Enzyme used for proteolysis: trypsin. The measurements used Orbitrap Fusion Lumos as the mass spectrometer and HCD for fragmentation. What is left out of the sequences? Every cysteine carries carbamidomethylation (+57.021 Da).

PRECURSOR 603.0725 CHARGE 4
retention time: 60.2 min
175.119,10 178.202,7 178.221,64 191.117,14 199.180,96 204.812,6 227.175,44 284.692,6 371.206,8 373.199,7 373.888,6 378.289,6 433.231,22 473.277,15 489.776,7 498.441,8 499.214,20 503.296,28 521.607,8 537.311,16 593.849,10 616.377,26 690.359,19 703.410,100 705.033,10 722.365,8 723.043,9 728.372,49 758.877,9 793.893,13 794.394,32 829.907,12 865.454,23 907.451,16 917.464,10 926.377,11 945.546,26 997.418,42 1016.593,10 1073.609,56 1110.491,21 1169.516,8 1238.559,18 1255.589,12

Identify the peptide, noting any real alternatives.
LIAGIQHSCQDIGAK[GG]SLTQVR [99%]

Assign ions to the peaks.
703.410  y6
199.180  a2
1073.609  y9
728.372  y19^3
227.175  b2
503.296  y4
616.377  y5
945.546  y7
907.451  y15^2
537.311  y9^2
473.277  y7^2
593.849  y10^2
1016.593  y8
175.119  y1
371.206  int(GAK[GG])